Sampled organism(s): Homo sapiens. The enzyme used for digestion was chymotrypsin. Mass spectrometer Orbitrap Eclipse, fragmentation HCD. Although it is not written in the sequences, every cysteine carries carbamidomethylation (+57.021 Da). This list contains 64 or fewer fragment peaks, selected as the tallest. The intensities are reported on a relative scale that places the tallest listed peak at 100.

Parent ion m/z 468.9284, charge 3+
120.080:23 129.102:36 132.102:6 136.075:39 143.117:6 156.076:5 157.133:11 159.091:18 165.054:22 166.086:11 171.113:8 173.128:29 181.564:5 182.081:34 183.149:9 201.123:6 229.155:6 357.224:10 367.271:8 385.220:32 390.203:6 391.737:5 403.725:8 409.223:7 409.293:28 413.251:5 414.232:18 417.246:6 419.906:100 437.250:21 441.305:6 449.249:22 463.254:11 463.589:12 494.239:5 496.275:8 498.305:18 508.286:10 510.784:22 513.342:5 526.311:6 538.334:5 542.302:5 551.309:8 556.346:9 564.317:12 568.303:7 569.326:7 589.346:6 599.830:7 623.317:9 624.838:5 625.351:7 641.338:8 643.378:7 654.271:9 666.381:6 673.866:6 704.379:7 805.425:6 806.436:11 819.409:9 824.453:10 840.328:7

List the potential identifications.
RIDIAGRDVSRF
Reliability: high

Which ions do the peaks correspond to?
120.080  imm(F)
166.086  y1+
357.224  a3+
385.220  b3+
391.737  b7++
409.223  y3+
449.249  b8++
463.254  parent-NH3+++
463.589  parent-NH3+++ M+1
498.305  b4+
508.286  y4+
510.784  y9++
542.302  b10++
568.303  y10++
623.317  y5+
624.838  y11++
819.409  y7-NH3+